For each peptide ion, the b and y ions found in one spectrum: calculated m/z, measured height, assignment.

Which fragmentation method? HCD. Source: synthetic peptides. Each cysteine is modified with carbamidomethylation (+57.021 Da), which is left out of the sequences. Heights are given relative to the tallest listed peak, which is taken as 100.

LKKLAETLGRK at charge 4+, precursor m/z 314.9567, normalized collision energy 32
BEGIN PEAKS
147.113:8 y1,
180.621:3 y3^2,
237.163:9 y4^2,
242.186:7 b2,
287.687:7 y5^2,
303.214:5 y2,
342.226:5 b6^2,
352.208:4 y6^2,
360.235:100 y3,
370.281:6 b3,
387.727:5 y7^2,
444.269:3 y8^2,
473.319:55 y4,
508.317:7 y9^2,
574.367:44 y5,
703.410:15 y6,
774.447:21 y7,
887.531:7 y8
END PEAKS

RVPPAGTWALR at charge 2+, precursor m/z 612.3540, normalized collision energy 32
BEGIN PEAKS
175.119:47 y1,
256.177:32 b2,
261.163:2 b5^2,
288.203:4 y2,
433.238:4 b8^2,
436.243:10 y8^2,
468.756:4 b9^2,
484.769:57 y9^2,
578.341:3 b6,
679.389:18 b7,
774.426:3 y7,
865.468:9 b8,
871.478:17 y8,
936.505:19 b9,
968.531:100 y9,
1049.589:18 b10,
1067.600:39 y10
END PEAKS

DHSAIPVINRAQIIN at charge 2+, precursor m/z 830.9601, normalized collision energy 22
BEGIN PEAKS
133.061:4 y1,
246.145:2 y2,
253.093:19 b2,
340.125:5 b3,
359.229:2 y3,
411.162:28 b4,
524.246:100 b5,
621.299:2 b6,
651.849:9 b12^2,
708.391:26 b13^2,
720.367:2 b7,
764.933:47 b14^2,
828.469:5 y7,
833.452:3 b8,
941.553:3 y8,
1137.674:91 y10,
1250.758:4 y11,
1321.795:4 y12,
1408.827:4 y13
END PEAKS

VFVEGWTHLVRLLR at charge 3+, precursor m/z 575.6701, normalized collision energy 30
BEGIN PEAKS
159.090:2 imm. W,
175.119:6 y1,
247.144:29 b2,
346.213:2 b3,
453.803:2 y7^2,
504.327:5 y8^2,
597.367:5 y9^2,
625.878:41 y10^2,
690.399:62 y11^2,
739.933:100 y12^2,
813.467:25 y13^2
END PEAKS

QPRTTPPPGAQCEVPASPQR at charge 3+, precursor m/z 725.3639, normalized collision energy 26
BEGIN PEAKS
328.180:16 y6^2,
389.714:5 b7^2,
400.230:8 y3,
487.262:3 y4,
502.270:5 b10^2,
522.251:3 y9^2,
558.299:5 y5,
566.299:8 b11^2,
584.315:11 b5,
586.280:5 y10^2,
621.798:5 y11^2,
646.314:8 b12^2,
655.352:100 y6,
710.836:16 b13^2,
747.362:5 y14^2,
754.421:14 y7,
760.370:32 b14^2,
795.888:8 y15^2,
883.463:14 y8,
1003.532:8 b10,
1043.494:14 y9,
1131.591:5 b11
END PEAKS

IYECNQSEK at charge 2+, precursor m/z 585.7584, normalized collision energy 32
BEGIN PEAKS
147.113:18 y1,
276.155:2 y2,
277.155:26 b2,
363.187:14 y3,
406.197:2 b3,
491.246:4 y4,
529.216:10 y8^2,
605.289:12 y5,
765.320:42 y6,
894.362:100 y7,
895.361:18 b7,
1057.426:53 y8
END PEAKS

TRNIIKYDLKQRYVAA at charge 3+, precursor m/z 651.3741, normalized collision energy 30
BEGIN PEAKS
161.092:57 y2,
418.243:29 y7^2,
445.266:29 b7^2,
474.785:100 y8^2,
485.283:43 b4,
502.780:71 b8^2,
532.298:14 y9^2,
559.322:29 b9^2,
579.325:29 y5,
613.830:29 y10^2,
623.369:57 b10^2,
707.383:86 y6,
726.462:57 b6,
835.478:57 y7,
847.983:14 y14^2,
896.515:43 b14^2,
948.562:43 y8,
1004.552:71 b8,
1063.589:43 y9,
1226.653:14 y10
END PEAKS